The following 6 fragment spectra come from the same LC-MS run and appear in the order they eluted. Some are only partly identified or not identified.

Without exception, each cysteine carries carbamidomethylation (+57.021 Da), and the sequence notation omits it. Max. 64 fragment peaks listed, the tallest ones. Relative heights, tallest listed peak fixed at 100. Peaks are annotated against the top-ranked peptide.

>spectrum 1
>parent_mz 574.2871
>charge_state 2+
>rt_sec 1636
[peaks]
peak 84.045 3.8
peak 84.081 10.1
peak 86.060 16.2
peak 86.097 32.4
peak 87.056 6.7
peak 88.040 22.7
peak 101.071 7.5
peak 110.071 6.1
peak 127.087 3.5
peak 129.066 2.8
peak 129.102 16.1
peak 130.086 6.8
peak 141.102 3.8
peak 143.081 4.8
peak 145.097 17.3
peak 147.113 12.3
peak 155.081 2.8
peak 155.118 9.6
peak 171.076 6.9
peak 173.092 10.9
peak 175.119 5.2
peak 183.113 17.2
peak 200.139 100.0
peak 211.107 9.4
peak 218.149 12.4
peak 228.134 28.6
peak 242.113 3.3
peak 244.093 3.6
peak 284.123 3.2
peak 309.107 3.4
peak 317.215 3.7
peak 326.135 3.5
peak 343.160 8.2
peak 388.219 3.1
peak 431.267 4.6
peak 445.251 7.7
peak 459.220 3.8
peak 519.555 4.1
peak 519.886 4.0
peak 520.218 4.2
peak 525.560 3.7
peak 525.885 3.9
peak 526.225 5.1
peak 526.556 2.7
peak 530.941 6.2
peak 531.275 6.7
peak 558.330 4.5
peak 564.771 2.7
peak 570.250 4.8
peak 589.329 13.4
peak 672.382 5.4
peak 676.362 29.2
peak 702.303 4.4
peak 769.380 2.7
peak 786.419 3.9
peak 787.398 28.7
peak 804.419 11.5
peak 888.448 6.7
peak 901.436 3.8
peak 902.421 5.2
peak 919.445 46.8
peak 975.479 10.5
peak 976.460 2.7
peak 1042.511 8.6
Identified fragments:
147.113 → y1+
218.149 → y2+
317.215 → y3+
589.329 → y6+
676.362 → y7+
804.419 → y8+
919.445 → y9+
228.134 → b2+
343.160 → b3+
129.102 → y1-H2O+
130.086 → y1-NH3+
787.398 → y8-NH3+
901.436 → y9-H2O+
902.421 → y9-NH3+
211.107 → b2-NH3+
326.135 → b3-NH3+
87.056 → a1+
200.139 → a2+
244.093 → DQ internal
84.045 → imm. Q-NH3
84.081 → imm. K-NH3
86.097 → imm. L/I
88.040 → imm. D
101.071 → imm. Q
Proposed peptide: NLDQSGTNVAK at M+1 (fairly high)
Chemical formula: C46H79N15O19
Matched intensity: 65%
Source protein: Apolipoprotein L2 (APOL2, Q9BQE5)

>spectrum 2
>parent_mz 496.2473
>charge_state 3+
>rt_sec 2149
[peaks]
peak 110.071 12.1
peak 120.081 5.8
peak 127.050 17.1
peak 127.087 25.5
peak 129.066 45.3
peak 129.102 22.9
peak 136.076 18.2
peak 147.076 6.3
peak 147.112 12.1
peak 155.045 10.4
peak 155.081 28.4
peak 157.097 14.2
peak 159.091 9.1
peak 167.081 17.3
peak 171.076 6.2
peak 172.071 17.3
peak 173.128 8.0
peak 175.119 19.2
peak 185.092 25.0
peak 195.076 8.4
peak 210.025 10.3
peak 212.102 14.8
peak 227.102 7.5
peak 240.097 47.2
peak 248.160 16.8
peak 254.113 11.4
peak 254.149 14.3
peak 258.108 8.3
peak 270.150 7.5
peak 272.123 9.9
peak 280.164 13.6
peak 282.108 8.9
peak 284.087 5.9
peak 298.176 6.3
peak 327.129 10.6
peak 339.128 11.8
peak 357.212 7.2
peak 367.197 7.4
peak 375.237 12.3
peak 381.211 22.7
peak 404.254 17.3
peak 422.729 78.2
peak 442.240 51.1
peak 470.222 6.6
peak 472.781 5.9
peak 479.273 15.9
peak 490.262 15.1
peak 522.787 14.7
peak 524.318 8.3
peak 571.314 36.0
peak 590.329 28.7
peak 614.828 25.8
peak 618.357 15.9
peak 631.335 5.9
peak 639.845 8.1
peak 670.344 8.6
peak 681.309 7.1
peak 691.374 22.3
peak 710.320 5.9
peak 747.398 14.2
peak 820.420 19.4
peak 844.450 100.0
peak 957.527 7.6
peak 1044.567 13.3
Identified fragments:
175.119 → y1+
375.237 → y3+
490.262 → y4+
618.357 → y5+
747.398 → y6+
844.450 → y7+
422.729 → y7++
957.527 → y8+
479.273 → y8++
1044.567 → y9+
522.787 → y9++
571.314 → y10++
381.211 → y10+++
614.828 → y11++
258.108 → b2+
670.344 → y12-NH3++
240.097 → b2-H2O+
327.129 → b3-H2O+
254.113 → SPS-H2O internal
272.123 → SPS internal
280.164 → PSL-H2O internal
298.176 → PSL internal
470.222 → PEKD internal
Proposed peptide: EQSPSLPEKDTVR at M+1 (fairly high)
Chemical formula: C62H104N18O24
Matched intensity: 46%
Source protein: Heat shock 70 kDa protein 12B (HSPA12B, Q96MM6)

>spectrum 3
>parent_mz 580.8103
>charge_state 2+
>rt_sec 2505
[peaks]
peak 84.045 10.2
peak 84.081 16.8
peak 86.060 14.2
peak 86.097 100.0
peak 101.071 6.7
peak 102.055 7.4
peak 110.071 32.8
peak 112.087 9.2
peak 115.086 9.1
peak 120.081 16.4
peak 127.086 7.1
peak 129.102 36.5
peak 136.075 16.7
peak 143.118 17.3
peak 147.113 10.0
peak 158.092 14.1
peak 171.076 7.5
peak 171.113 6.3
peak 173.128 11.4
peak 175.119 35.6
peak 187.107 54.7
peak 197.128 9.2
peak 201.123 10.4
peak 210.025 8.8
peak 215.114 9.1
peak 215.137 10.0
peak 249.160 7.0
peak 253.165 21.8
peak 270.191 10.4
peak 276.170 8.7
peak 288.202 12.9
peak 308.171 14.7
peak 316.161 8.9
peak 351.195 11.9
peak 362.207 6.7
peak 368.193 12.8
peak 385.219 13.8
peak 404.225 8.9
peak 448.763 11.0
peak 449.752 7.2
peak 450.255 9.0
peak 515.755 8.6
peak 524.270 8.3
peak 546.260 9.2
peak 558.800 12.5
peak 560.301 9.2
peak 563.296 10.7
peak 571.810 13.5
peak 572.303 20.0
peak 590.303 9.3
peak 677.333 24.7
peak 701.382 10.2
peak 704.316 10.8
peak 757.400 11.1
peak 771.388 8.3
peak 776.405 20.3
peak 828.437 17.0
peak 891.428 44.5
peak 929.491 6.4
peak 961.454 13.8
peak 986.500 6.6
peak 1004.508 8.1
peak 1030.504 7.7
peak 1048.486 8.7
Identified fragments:
175.119 → y1+
404.225 → y4+
590.303 → y5+
677.333 → y6+
776.405 → y7+
891.428 → y8+
524.270 → y9++
270.191 → b2+
385.219 → b3+
757.400 → b6+
828.437 → b7+
929.491 → b8+
986.500 → b9+
158.092 → y1-NH3+
215.114 → y2-NH3+
316.161 → y3-NH3+
1030.504 → y9-NH3+
515.755 → y9-NH3++
253.165 → b2-NH3+
368.193 → b3-NH3+
571.810 → parent-H2O++
572.303 → parent-NH3++
187.107 → VS internal
86.097 → imm. L/I
112.087 → imm. R-NH3
Proposed peptide: LRN(deam)VSWATGR (high)
Chemical formula: C50H81N17O15
Mass error: -3.2 ppm
Matched intensity: 52%
Source protein: Monocyte differentiation antigen CD14 (CD14, P08571)

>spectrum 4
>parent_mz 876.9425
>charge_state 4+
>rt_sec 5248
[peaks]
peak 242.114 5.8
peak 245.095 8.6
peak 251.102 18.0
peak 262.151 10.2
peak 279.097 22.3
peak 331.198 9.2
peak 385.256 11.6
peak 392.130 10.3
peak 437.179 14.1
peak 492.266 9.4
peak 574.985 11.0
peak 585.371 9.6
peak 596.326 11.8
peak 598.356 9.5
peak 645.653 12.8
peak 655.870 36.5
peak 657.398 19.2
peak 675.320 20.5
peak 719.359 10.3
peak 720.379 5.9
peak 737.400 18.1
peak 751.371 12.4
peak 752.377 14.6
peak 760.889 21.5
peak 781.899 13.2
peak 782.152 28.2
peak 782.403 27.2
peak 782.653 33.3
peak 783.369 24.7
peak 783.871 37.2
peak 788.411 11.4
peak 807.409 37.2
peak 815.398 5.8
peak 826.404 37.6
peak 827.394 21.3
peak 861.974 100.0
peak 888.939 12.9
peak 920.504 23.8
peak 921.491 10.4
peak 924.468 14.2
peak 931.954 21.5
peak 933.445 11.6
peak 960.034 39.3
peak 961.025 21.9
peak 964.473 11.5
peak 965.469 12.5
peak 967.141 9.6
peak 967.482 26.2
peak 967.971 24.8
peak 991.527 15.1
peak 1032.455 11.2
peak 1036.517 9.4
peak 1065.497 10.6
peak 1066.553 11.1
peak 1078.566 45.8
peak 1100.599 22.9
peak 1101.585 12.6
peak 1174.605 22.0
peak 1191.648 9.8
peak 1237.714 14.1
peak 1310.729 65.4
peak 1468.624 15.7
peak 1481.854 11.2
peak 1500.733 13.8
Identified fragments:
492.266 → y4+
720.379 → y6+
807.409 → y7+
920.504 → y8+
991.527 → y9+
1078.566 → y10+
1191.648 → y11+
596.326 → y11++
737.400 → y14++
967.482 → y18++
1174.605 → y11-NH3+
331.198 → b7-NH3++
Proposed peptide: GHGKKVADALTN(deam)AVAHVDDMPNALSALSDLHAHK (medium)

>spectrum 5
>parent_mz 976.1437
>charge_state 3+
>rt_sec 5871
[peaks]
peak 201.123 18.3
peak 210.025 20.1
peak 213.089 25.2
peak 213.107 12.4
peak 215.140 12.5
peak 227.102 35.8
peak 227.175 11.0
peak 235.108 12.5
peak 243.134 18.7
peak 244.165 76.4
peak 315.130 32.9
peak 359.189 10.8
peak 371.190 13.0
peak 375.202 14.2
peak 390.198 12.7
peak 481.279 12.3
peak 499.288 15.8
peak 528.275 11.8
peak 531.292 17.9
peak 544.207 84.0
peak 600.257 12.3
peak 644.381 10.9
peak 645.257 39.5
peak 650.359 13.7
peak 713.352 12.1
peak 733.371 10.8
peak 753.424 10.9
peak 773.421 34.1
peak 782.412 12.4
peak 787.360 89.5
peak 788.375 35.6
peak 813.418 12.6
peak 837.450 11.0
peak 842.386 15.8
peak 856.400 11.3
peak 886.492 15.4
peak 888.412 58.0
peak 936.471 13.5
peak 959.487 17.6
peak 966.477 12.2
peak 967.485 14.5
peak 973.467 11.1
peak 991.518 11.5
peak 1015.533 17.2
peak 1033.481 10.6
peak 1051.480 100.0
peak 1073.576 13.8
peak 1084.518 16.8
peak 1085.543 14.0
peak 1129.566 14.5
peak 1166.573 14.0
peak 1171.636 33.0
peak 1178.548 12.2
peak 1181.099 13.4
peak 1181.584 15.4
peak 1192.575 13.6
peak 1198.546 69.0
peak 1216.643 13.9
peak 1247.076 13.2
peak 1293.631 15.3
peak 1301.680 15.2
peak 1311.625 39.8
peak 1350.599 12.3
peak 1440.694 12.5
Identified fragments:
244.165 → y2+
359.189 → y3+
787.360 → y7+
888.412 → y8+
1051.480 → y9+
1198.546 → y10+
1311.625 → y11+
1440.694 → y12+
375.202 → b3+
531.292 → b5+
644.381 → b6+
773.421 → b7+
886.492 → b8+
1015.533 → b9+
1171.636 → b11+
1033.481 → y9-H2O+
1293.631 → y11-H2O+
213.089 → DP internal
215.140 → LE-CO internal
227.102 → PE internal
243.134 → LE internal
315.130 → EGQ internal
371.190 → QEL internal
544.207 → PEMAD internal
Proposed peptide: VFQGVLELEGVEGQELFYTPEMADPK at M+1 (fairly high)
Chemical formula: C133H201N29O43S
Matched intensity: 59%
Source protein: Agrin (AGRN, O00468)

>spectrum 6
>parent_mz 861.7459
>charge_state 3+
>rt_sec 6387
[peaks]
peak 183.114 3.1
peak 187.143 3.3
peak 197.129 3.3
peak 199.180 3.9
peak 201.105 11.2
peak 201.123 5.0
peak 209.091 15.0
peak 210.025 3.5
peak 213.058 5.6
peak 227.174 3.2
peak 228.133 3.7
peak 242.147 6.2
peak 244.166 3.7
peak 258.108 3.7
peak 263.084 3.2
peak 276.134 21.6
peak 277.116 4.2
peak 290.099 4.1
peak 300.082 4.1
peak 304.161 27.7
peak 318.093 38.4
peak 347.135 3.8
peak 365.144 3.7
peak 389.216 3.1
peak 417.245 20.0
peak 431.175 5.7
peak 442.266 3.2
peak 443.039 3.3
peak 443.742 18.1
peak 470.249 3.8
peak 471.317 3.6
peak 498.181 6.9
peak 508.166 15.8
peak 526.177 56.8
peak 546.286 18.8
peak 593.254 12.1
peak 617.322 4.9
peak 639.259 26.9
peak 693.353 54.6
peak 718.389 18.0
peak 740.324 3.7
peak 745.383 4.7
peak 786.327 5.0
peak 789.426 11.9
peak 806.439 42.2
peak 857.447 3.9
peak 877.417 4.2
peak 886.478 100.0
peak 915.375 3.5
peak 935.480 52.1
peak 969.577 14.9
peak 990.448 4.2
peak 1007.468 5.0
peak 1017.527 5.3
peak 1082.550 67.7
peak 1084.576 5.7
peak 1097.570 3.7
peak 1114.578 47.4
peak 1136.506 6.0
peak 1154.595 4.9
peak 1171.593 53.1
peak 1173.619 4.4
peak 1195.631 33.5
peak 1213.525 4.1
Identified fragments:
304.161 → y2+
417.245 → y3+
718.389 → y6+
789.426 → y7+
886.478 → y8+
443.742 → y8++
1017.527 → y9+
1114.578 → y10+
1171.593 → y11+
276.134 → b2+
389.216 → b3+
745.383 → b6+
1007.468 → b8+
1136.506 → b9+
990.448 → b8-NH3+
Proposed peptide: FQLQEVMMEFQGPMPAGMLIER at M+1 (fairly high)
Chemical formula: C114H180N28O32S4
Matched intensity: 36%
Source protein: Laminin subunit beta-3 (LAMB3, Q13751)

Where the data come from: The sample originates from Homo sapiens. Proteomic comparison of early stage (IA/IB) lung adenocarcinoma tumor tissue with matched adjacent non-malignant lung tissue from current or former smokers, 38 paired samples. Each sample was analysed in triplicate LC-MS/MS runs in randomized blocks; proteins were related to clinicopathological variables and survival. For digestion, trypsin was used. Note that fragmentation was by HCD.